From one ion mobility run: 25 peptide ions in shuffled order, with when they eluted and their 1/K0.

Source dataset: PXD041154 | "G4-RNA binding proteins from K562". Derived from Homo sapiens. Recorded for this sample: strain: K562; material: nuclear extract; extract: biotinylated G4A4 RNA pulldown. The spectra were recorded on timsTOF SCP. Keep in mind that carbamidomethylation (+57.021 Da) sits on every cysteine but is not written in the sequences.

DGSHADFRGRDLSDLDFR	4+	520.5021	23.1	0.836
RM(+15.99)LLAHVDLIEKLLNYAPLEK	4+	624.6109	40.3	0.937
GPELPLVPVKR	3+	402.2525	22.5	0.740
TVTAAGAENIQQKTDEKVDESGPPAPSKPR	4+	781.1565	15.6	0.966
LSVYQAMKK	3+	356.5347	16.5	0.673
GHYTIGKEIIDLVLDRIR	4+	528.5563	42.2	0.821
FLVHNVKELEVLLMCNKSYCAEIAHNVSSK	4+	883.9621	35.4	1.073
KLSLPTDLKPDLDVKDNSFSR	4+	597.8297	26.7	0.889
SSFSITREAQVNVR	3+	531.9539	20.3	0.822
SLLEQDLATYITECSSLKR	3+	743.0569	40.3	0.949
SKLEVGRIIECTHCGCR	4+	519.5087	17.8	0.793
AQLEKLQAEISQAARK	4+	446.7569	23.5	0.747
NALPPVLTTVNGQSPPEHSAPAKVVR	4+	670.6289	21.8	0.917
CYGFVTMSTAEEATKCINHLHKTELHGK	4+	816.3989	25.8	1.003
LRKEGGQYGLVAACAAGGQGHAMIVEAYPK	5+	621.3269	23.2	0.931
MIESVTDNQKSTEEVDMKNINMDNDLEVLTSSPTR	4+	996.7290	31.6	1.140
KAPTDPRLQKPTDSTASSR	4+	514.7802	9.2	0.835
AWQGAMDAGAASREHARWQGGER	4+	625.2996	17.5	0.902
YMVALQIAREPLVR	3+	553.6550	30.2	0.838
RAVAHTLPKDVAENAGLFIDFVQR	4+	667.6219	33.5	0.973
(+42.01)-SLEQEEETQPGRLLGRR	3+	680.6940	24.0	0.915
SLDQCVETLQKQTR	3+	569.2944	20.8	0.832
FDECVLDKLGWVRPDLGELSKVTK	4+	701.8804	37.3	0.954
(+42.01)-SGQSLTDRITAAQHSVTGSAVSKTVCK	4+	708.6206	26.2	0.948
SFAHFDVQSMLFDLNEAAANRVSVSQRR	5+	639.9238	40.6	0.911